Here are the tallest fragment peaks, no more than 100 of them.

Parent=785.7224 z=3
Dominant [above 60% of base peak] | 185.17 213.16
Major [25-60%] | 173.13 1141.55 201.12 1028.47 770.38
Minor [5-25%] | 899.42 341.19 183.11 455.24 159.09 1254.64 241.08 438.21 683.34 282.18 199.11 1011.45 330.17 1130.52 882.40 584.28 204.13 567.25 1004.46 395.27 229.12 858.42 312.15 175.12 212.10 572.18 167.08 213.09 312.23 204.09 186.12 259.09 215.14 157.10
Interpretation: VLVTVEEDDTILEESVENHGK (prob. 99%)
Precursor error: -1.5 ppm; Cleavages seen: 12 of 20; Protein match: N-acetylneuraminate-9-phosphate synthase (NANS, F6YM24); Taxon: Equus caballus; Observed mass: 2354.145 Da; Order not fixed by the main ion series: V1-L2, T4-T10, G20-K21
Peaks accounted for: 185.17 is a2; 213.16 is b2; 173.13 is int(VT-CO); 1141.55 is y10; 201.12 is int(VT); 1028.47 is y9; 770.38 is y7; 899.42 is y8; 341.19 is y3; 183.11 is int(VT-H2O); 455.24 is y4; 1254.64 is y11; 241.08 is int(EE-H2O); 438.21 is y4-NH3; 683.34 is y6; 1011.45 is y9-NH3; 330.17 is int(TVE); 882.40 is y8-NH3; 584.28 is y5; 204.13 is y2; 567.25 is y5-NH3; 395.27 is b4-H2O; 229.12 is int(VE); 312.23 is b3; 186.12 is y2-H2O; 259.09 is int(EE); 215.14 is int(TI)

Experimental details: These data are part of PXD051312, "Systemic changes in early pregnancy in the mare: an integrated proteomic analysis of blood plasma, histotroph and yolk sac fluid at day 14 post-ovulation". Organism of origin: Equus caballus. The study examines systemic proteome changes in early equine pregnancy by comparing blood plasma from pregnant and non-pregnant Thoroughbred mares at day 14 after ovulation. Plasma results were aligned with proteomes of uterine fluid (histotroph) and conceptus yolk sac fluid from 14-day pregnant mares. The digest was prepared with trypsin. The data were collected using HCD fragmentation.